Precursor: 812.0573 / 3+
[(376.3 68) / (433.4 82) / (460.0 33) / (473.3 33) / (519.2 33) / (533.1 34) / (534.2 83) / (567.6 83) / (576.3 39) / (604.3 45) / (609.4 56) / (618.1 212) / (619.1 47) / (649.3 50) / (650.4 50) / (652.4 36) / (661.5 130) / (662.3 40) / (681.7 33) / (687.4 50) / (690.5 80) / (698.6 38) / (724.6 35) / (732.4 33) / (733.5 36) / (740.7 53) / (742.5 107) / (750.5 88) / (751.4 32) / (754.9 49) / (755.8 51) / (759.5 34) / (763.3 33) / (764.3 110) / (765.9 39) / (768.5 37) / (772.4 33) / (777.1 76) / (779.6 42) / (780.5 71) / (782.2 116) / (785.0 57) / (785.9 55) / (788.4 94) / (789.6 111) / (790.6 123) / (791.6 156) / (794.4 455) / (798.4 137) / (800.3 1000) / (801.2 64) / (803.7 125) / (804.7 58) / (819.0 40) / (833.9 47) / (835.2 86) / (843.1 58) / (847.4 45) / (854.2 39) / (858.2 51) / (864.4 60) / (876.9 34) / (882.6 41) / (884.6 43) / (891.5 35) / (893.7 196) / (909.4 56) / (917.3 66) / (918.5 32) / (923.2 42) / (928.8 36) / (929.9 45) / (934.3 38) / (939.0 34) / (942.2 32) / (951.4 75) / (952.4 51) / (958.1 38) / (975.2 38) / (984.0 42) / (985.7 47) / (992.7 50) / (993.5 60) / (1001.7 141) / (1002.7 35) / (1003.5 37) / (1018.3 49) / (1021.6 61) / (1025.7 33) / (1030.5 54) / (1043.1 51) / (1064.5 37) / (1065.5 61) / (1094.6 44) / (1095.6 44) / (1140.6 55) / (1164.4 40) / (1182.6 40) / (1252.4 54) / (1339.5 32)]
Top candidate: [TMT6plex]-SC[Nethylmaleimide]SGVEFSTSGSSNTDTGK[TMT6plex] (0.90)
Mods: a TMT 6/10/11-plex tag on the N-terminus, N-ethylmaleimide on C2 and a TMT 6/10/11-plex tag on K19
Explained intensity: 21%
Backbone bonds with an ion: 10 of 18
From protein: Non-selective voltage-gated ion channel VDAC2 (Vdac2, Q60930)
Residues: 47-65
Protein's organism: Mus musculus
Neutral mass: 2433.150 Da
What each peak is: {"376.3": "y1", "433.4": "y2", "534.2": "y3", "604.3": "a3", "618.1": "b9-H2O++", "661.5": "b10-H2O++", "742.5": "b12++", "750.5": "y5", "751.4": "y5 13C", "788.4": "b5", "893.7": "b15++ or y16-NH3++", "917.3": "b6", "918.5": "b6 13C", "1001.7": "b17++", "1064.5": "b7", "1095.6": "y9", "1182.6": "y10", "1339.5": "b10"}

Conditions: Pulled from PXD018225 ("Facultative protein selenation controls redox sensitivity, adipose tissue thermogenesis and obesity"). The analysed material came from Mus musculus. For digestion, trypsin was used. The fragmentation method was CID, and the measurements were made on LTQ Orbitrap Velos. Fragments were measured at unit resolution, so match them within 0.5 m/z.